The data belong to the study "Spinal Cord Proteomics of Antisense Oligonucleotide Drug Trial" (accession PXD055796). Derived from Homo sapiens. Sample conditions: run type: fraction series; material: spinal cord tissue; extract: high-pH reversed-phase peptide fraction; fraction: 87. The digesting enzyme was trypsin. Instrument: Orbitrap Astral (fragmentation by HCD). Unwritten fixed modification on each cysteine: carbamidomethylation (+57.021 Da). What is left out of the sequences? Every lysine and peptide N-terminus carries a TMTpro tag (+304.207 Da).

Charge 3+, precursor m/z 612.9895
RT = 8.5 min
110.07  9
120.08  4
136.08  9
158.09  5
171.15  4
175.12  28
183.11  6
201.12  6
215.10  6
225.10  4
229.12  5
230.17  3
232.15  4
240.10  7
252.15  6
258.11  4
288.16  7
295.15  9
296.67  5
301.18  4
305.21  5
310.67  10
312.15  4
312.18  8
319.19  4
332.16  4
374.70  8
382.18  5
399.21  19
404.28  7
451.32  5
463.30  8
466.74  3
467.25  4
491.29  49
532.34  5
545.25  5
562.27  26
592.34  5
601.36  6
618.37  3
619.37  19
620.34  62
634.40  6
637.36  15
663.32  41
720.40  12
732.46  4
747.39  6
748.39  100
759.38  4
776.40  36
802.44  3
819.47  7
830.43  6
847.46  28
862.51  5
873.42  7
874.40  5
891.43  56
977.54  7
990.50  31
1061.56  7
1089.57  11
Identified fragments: 175.12 (y_1 +R), 312.18 (y_2 +H), 399.21 (y_3 +S), 562.27 (y_4 +Y), 663.32 (y_5 +T), 332.16 (y_5^2+), 776.40 (y_6 +L), 891.43 (y_7 +D), 990.50 (y_8 +V), 1089.57 (y_9 +V), 491.29 (b_1 +W), 620.34 (b_2 +E), 748.39 (b_3 +Q), 847.46 (b_4 +V), 1061.56 (b_6 +VD), 158.09 (y_1-NH3), 295.15 (y_2-NH3), 382.18 (y_3-NH3), 545.25 (y_4-NH3), 759.38 (y_6-NH3), 873.42 (y_7-H2O), 874.40 (y_7-NH3), 830.43 (b_4-NH3), 463.30 (a_1), 592.34 (a_2), 720.40 (a_3), 819.47 (a_4), 201.12 (internal DL-CO), 215.10 (internal VD), 225.10 (internal SH), 229.12 (internal DL), 240.10 (internal EQ-H2O), 258.11 (internal EQ), 110.07 (imm H), 136.08 (imm Y), 305.21 (intact tag)
Best candidate: WEQVVDLTYSHR - secure
Modifications: only the fixed ones
Elemental formula: C77[13C]7H126N20[15N]2O24
Matched intensity: 79%
Cleavages seen: 11 of 11
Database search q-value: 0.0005
Species: Homo sapiens
Neutral mass: 1835.947 Da